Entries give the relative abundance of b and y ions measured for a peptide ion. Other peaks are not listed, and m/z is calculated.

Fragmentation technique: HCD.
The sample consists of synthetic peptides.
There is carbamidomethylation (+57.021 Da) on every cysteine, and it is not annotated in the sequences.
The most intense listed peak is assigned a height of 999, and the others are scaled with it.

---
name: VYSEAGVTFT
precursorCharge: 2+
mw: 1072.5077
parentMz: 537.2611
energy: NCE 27
peak_list:
- m_z: 120.0655
  abundance: 999
  label: "y1"
- m_z: 263.1390
  abundance: 574
  label: "b2"
- m_z: 267.1339
  abundance: 898
  label: "y2"
- m_z: 350.1711
  abundance: 728
  label: "b3"
- m_z: 368.1816
  abundance: 200
  label: "y3"
- m_z: 550.2507
  abundance: 123
  label: "b5"
- m_z: 607.2722
  abundance: 473
  label: "b6"
- m_z: 706.3406
  abundance: 278
  label: "b7"
- m_z: 807.3883
  abundance: 317
  label: "b8"
- m_z: 954.4567
  abundance: 100
  label: "b9"

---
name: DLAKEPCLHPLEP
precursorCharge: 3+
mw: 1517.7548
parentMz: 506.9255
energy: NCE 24
peak_list:
- m_z: 116.0706
  abundance: 737
  label: "y1"
- m_z: 229.1183
  abundance: 81
  label: "b2"
- m_z: 300.1554
  abundance: 23
  label: "b3"
- m_z: 532.7633
  abundance: 64
  label: "b9 2+"
- m_z: 557.2930
  abundance: 36
  label: "b5"
- m_z: 637.8317
  abundance: 166
  label: "b11 2+"
- m_z: 645.8292
  abundance: 99
  label: "y11 2+"
- m_z: 702.3530
  abundance: 999
  label: "b12 2+"
- m_z: 1064.5193
  abundance: 63
  label: "b9"

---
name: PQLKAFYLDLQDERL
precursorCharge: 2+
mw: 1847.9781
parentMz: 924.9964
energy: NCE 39
peak_list:
- m_z: 132.1019
  abundance: 18
  label: "y1"
- m_z: 226.1186
  abundance: 999
  label: "b2"
- m_z: 288.2030
  abundance: 152
  label: "y2"
- m_z: 339.2027
  abundance: 186
  label: "b3"
- m_z: 417.2456
  abundance: 541
  label: "y3"
- m_z: 467.2976
  abundance: 40
  label: "b4"
- m_z: 532.2725
  abundance: 35
  label: "y4"
- m_z: 538.3348
  abundance: 34
  label: "b5"
- m_z: 660.3311
  abundance: 195
  label: "y5"
- m_z: 773.4152
  abundance: 358
  label: "y6"
- m_z: 888.4421
  abundance: 120
  label: "y7"
- m_z: 1001.5262
  abundance: 95
  label: "y8"
- m_z: 1164.5895
  abundance: 143
  label: "y9"
- m_z: 1311.6580
  abundance: 187
  label: "y10"
- m_z: 1382.6951
  abundance: 301
  label: "y11"
- m_z: 1510.7900
  abundance: 139
  label: "y12"
- m_z: 1623.8740
  abundance: 75
  label: "y13"

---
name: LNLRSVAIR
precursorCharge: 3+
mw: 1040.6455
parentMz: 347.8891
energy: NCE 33
peak_list:
- m_z: 144.6051
  abundance: 1
  label: "y2 2+"
- m_z: 175.1190
  abundance: 486
  label: "y1"
- m_z: 180.1237
  abundance: 7
  label: "y3 2+"
- m_z: 228.1343
  abundance: 71
  label: "b2"
- m_z: 229.6579
  abundance: 1
  label: "y4 2+"
- m_z: 249.1634
  abundance: 5
  label: "b4 2+"
- m_z: 288.2030
  abundance: 94
  label: "y2"
- m_z: 292.6794
  abundance: 1
  label: "b5 2+"
- m_z: 342.2136
  abundance: 39
  label: "b6 2+"
- m_z: 351.2245
  abundance: 97
  label: "y6 2+"
- m_z: 359.2401
  abundance: 270
  label: "y3"
- m_z: 407.7665
  abundance: 459
  label: "y7 2+"
- m_z: 434.2742
  abundance: 3
  label: "b8 2+"
- m_z: 458.3085
  abundance: 56
  label: "y4"
- m_z: 464.7880
  abundance: 999
  label: "y8 2+"
- m_z: 497.3195
  abundance: 7
  label: "b4"
- m_z: 545.3406
  abundance: 180
  label: "y5"
- m_z: 584.3515
  abundance: 7
  label: "b5"
- m_z: 683.4199
  abundance: 2
  label: "b6"
- m_z: 701.4417
  abundance: 2
  label: "y6"
- m_z: 754.4570
  abundance: 35
  label: "b7"

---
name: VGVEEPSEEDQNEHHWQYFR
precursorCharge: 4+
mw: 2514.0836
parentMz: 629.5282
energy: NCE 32
peak_list:
- m_z: 157.0972
  abundance: 482
  label: "b2"
- m_z: 175.1190
  abundance: 69
  label: "y1"
- m_z: 243.1290
  abundance: 17
  label: "y3 2+"
- m_z: 256.1656
  abundance: 98
  label: "b3"
- m_z: 322.1874
  abundance: 68
  label: "y2"
- m_z: 385.2082
  abundance: 56
  label: "b4"
- m_z: 400.1979
  abundance: 16
  label: "y5 2+"
- m_z: 468.7274
  abundance: 72
  label: "y6 2+"
- m_z: 485.2507
  abundance: 90
  label: "y3"
- m_z: 514.2507
  abundance: 104
  label: "b5"
- m_z: 520.5640
  abundance: 19
  label: "y11 3+"
- m_z: 537.2568
  abundance: 92
  label: "y7 2+"
- m_z: 601.7781
  abundance: 39
  label: "y8 2+"
- m_z: 606.5924
  abundance: 11
  label: "y13 3+"
- m_z: 613.3093
  abundance: 134
  label: "y4"
- m_z: 635.6031
  abundance: 34
  label: "y14 3+"
- m_z: 658.7996
  abundance: 93
  label: "y9 2+"
- m_z: 667.9540
  abundance: 999
  label: "y15 3+"
- m_z: 698.3356
  abundance: 25
  label: "b7"
- m_z: 722.8289
  abundance: 97
  label: "y10 2+"
- m_z: 780.3423
  abundance: 325
  label: "y11 2+"
- m_z: 799.3886
  abundance: 212
  label: "y5"
- m_z: 844.8636
  abundance: 291
  label: "y12 2+"
- m_z: 909.3849
  abundance: 232
  label: "y13 2+"
- m_z: 936.4475
  abundance: 185
  label: "y6"
- m_z: 952.9009
  abundance: 365
  label: "y14 2+"
- m_z: 1001.4274
  abundance: 856
  label: "y15 2+"
- m_z: 1065.9486
  abundance: 35
  label: "y16 2+"
- m_z: 1073.5065
  abundance: 89
  label: "y7"
- m_z: 1130.4700
  abundance: 61
  label: "y17 2+"
- m_z: 1202.5490
  abundance: 22
  label: "y8"
- m_z: 1316.5919
  abundance: 25
  label: "y9"
- m_z: 1444.6505
  abundance: 19
  label: "y10"

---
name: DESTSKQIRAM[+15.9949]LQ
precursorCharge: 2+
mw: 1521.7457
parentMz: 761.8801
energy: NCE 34
peak_list:
- m_z: 147.0764
  abundance: 545
  label: "y1"
- m_z: 245.0768
  abundance: 999
  label: "b2"
- m_z: 260.1605
  abundance: 322
  label: "y2"
- m_z: 332.1089
  abundance: 350
  label: "b3"
- m_z: 407.1959
  abundance: 39
  label: "y3"
- m_z: 433.1565
  abundance: 60
  label: "b4"
- m_z: 502.2895
  abundance: 91
  label: "y8 2+"
- m_z: 520.1885
  abundance: 42
  label: "b5"
- m_z: 523.2673
  abundance: 78
  label: "b9 2+"
- m_z: 545.8055
  abundance: 117
  label: "y9 2+"
- m_z: 558.7858
  abundance: 100
  label: "b10 2+"
- m_z: 596.3293
  abundance: 142
  label: "y10 2+"
- m_z: 632.3035
  abundance: 326
  label: "b11 2+"
- m_z: 634.3341
  abundance: 362
  label: "y5"
- m_z: 639.8453
  abundance: 296
  label: "y11 2+"
- m_z: 648.2835
  abundance: 45
  label: "b6"
- m_z: 688.8456
  abundance: 125
  label: "b12 2+"
- m_z: 704.3666
  abundance: 183
  label: "y12 2+"
- m_z: 747.4182
  abundance: 373
  label: "y6"
- m_z: 776.3421
  abundance: 185
  label: "b7"
- m_z: 875.4767
  abundance: 596
  label: "y7"
- m_z: 889.4261
  abundance: 84
  label: "b8"
- m_z: 1003.5717
  abundance: 232
  label: "y8"
- m_z: 1045.5272
  abundance: 76
  label: "b9"
- m_z: 1090.6038
  abundance: 289
  label: "y9"
- m_z: 1116.5643
  abundance: 44
  label: "b10"
- m_z: 1191.6514
  abundance: 91
  label: "y10"
- m_z: 1263.5997
  abundance: 29
  label: "b11"
- m_z: 1278.6835
  abundance: 47
  label: "y11"
- m_z: 1376.6838
  abundance: 34
  label: "b12"

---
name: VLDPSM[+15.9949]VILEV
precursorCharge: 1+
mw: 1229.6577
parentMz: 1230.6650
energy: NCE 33
peak_list:
- m_z: 213.1598
  abundance: 95
  label: "b2"
- m_z: 328.1867
  abundance: 146
  label: "b3"
- m_z: 512.2715
  abundance: 63
  label: "b5"
- m_z: 659.3069
  abundance: 999
  label: "b6"
- m_z: 758.3753
  abundance: 753
  label: "b7"
- m_z: 871.4594
  abundance: 296
  label: "b8"
- m_z: 1113.5861
  abundance: 84
  label: "b10"

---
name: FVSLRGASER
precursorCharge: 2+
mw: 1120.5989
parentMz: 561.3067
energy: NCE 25
peak_list:
- m_z: 175.1190
  abundance: 999
  label: "y1"
- m_z: 247.1441
  abundance: 327
  label: "b2"
- m_z: 334.1761
  abundance: 56
  label: "b3"
- m_z: 391.1936
  abundance: 35
  label: "y3"
- m_z: 394.7223
  abundance: 28
  label: "y7 2+"
- m_z: 438.2383
  abundance: 63
  label: "y8 2+"
- m_z: 487.7725
  abundance: 64
  label: "y9 2+"
- m_z: 519.2521
  abundance: 294
  label: "y5"
- m_z: 603.3613
  abundance: 139
  label: "b5"
- m_z: 731.4199
  abundance: 40
  label: "b7"
- m_z: 818.4519
  abundance: 64
  label: "b8"
- m_z: 875.4694
  abundance: 33
  label: "y8"
- m_z: 947.4945
  abundance: 749
  label: "b9"

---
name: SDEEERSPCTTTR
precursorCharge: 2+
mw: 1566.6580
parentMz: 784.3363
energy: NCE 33
peak_list:
- m_z: 175.1190
  abundance: 147
  label: "y1"
- m_z: 203.0663
  abundance: 47
  label: "b2"
- m_z: 276.1666
  abundance: 27
  label: "y2"
- m_z: 332.1089
  abundance: 36
  label: "b3"
- m_z: 377.2143
  abundance: 20
  label: "y3"
- m_z: 461.1514
  abundance: 27
  label: "b4"
- m_z: 478.2620
  abundance: 20
  label: "y4"
- m_z: 489.7429
  abundance: 200
  label: "y8 2+"
- m_z: 554.2642
  abundance: 321
  label: "y9 2+"
- m_z: 590.1940
  abundance: 16
  label: "b5"
- m_z: 596.2328
  abundance: 13
  label: "b10 2+"
- m_z: 618.7855
  abundance: 135
  label: "y10 2+"
- m_z: 638.2927
  abundance: 21
  label: "y5"
- m_z: 683.3068
  abundance: 999
  label: "y11 2+"
- m_z: 735.3454
  abundance: 166
  label: "y6"
- m_z: 740.8203
  abundance: 11
  label: "y12 2+"
- m_z: 746.2952
  abundance: 56
  label: "b6"
- m_z: 822.3774
  abundance: 160
  label: "y7"
- m_z: 833.3271
  abundance: 54
  label: "b7"
- m_z: 1191.4583
  abundance: 23
  label: "b10"
- m_z: 1292.5060
  abundance: 23
  label: "b11"
- m_z: 1393.5536
  abundance: 42
  label: "b12"